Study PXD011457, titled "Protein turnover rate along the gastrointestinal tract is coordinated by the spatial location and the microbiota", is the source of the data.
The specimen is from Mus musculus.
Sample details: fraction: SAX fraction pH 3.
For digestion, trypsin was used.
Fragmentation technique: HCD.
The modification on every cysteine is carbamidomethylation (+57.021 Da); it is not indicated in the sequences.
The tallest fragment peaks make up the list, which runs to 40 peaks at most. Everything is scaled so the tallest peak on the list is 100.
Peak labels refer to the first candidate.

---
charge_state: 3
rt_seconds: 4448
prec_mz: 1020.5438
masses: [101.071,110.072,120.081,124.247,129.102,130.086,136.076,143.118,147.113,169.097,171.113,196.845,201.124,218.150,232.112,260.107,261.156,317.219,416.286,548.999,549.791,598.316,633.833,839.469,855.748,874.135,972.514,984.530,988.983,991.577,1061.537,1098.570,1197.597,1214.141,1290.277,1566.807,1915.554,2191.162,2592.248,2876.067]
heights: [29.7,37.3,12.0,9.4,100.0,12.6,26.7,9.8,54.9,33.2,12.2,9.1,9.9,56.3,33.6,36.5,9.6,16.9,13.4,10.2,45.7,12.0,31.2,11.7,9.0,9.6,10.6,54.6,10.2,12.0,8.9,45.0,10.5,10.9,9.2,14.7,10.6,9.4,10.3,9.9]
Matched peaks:
y1	147.113
y2	218.150
y3	317.219
y4	416.286
b2	260.107
b8	984.530
b9	1098.570
b9 2+	549.791
b10 2+	598.316
b11 2+	633.833
y1-H2O	129.102
y1-NH3	130.086
y2-NH3	201.124
y18-H2O 2+	972.514
a2	232.112
int(VA-CO)	143.118
int(PA)	169.097
int(VA)	171.113
Q immonium	101.071
H immonium	110.072
Y immonium	136.076
Candidate sequences:
1. CVILRNIDNPAIADIYTEHAHQVVVAK [very likely]
Modifications: only the fixed ones | Formula: C135H219N39O40S | Calculated monoisotopic mass: 3058.6022 Da | Matched intensity: 78% | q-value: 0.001 | Source protein: WD repeat-containing protein 1 (Wdr1, O88342) | Location: 39-65 | Organism: Mus musculus | Precursor neutral mass: 3058.610 Da | Stretches of unproven order: C1-V2, I3-D8, I12-V23